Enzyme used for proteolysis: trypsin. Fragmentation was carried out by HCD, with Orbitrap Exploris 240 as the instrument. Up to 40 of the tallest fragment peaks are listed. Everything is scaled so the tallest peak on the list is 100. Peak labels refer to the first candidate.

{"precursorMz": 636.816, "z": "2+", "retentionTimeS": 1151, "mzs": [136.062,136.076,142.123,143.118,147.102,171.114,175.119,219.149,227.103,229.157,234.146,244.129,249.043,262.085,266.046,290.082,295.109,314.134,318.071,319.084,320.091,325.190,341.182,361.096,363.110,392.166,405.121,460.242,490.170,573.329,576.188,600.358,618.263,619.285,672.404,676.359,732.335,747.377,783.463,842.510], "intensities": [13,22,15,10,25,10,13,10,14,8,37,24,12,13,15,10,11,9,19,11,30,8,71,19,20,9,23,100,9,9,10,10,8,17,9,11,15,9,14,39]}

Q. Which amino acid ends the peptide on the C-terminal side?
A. Lysine, written K.

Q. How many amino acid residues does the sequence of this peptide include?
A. 11 residues long.

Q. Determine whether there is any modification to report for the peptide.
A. Yes, this peptide has oxidation on M1.

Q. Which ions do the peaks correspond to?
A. y4+ at 460.242 | y2+ at 234.146 | y7+ at 783.463 | b2+ at 262.085 | y5+ at 573.329 | PES internal at 314.134 | b4+ at 490.170 | NPL internal at 325.190

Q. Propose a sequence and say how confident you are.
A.
1. M(ox)NNNPLIPESK (confidence 0.99)

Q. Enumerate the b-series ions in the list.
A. b2 and b4.